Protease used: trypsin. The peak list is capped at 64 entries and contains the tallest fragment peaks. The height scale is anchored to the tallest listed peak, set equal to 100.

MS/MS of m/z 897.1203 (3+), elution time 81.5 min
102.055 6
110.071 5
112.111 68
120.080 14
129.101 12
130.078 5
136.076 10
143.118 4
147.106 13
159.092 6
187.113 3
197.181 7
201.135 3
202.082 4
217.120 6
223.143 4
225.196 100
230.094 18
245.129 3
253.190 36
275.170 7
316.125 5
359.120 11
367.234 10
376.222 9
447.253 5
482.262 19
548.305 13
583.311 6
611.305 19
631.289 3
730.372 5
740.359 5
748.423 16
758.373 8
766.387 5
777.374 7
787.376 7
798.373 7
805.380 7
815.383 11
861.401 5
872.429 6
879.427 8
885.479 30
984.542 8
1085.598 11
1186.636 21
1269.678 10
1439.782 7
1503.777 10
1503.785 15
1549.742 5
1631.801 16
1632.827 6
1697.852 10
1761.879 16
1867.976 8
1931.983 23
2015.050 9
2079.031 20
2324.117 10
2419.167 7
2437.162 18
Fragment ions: 225.196 a2, 112.111 a1, 253.190 b2, 885.479 y8, 1931.983 y18, 1186.636 y11, 2079.031 y19, 482.262 b4, 611.305 b5, 2437.162 y22, 748.423 y7, 1761.879 y16, 1503.785 y14, 120.080 immonium F, 548.305 y5, 129.101 y1-H2O, 359.120 NDE internal, 815.383 b7, 1085.598 y10, 367.234 b3, 1269.678 y12-CH4SO, 2015.050 y19-CH4SO, 376.222 y3, 984.542 y9, 1867.976 y18-CH4SO, 758.373 b6, 275.170 y2, 2419.167 y22-H2O, 798.373 b7-NH3, 1439.782 y14-CH4SO, 872.429 y16-H2O++, 583.311 a5, 102.055 immonium E, 1632.827 y15, 447.253 y4, 110.071 immonium H, 740.359 b6-H2O
Possible identities:
  (+26)-IINDEFGIEEGLM(ox)TTVHSITATQK: probable
PTMs: an acetaldehyde adduct on the N-terminus and oxidation on M13 | Precursor mass error: +2.8 ppm | Cleavages seen: 18 of 23 | Neutral mass: 2688.339 Da | Order not fixed by the main ion series: I1-I2, G11-M13, S18-I19, Q23-K24